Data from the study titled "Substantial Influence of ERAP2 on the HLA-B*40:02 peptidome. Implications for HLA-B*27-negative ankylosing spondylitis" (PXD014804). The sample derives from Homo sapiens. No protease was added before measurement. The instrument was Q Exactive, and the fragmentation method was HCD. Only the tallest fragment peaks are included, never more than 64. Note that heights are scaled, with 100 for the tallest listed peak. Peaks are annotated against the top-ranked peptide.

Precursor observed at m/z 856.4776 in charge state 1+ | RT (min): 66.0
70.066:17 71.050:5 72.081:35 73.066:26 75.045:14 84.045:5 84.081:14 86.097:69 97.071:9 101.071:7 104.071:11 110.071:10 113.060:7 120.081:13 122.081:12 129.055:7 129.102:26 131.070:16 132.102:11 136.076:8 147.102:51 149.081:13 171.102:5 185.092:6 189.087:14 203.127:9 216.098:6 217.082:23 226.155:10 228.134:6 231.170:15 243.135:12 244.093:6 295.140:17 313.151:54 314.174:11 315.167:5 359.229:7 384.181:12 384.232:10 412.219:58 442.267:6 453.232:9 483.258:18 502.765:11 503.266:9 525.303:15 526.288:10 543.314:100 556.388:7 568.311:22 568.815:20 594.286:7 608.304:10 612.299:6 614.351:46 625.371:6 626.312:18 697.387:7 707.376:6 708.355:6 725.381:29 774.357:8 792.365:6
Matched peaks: 132.102 is y1, 231.170 is y2, 359.229 is y3, 543.314 is y5, 614.351 is y6, 243.135 is b2, 314.174 is b3, 626.312 is b6, 725.381 is b7, 525.303 is y5-H2O, 526.288 is y5-NH3, 608.304 is b6-H2O, 707.376 is b7-H2O, 708.355 is b7-NH3, 697.387 is a7, 295.140 is internal PSQ-H2O, 313.151 is internal PSQ, 315.167 is internal SQV, 412.219 is internal PSQV, 70.066 is imm P, 72.081 is imm V, 84.045 is imm E-H2O, 86.097 is imm L/I, 101.071 is imm Q
Shortlist:
1. IEAPSQVL (high, 99%)
Molecular formula: C38H65N9O13
Calculated monoisotopic mass: 855.4702 Da
Error: +0.2 ppm
Protein: Mitogen-activated protein kinase kinase kinase 7 (MAP3K7, O43318)
Residues: 19-26
Taxon: Homo sapiens
Measured neutral mass: 855.470 Da
Residues the ladder does not order: I1-E2, P4-S5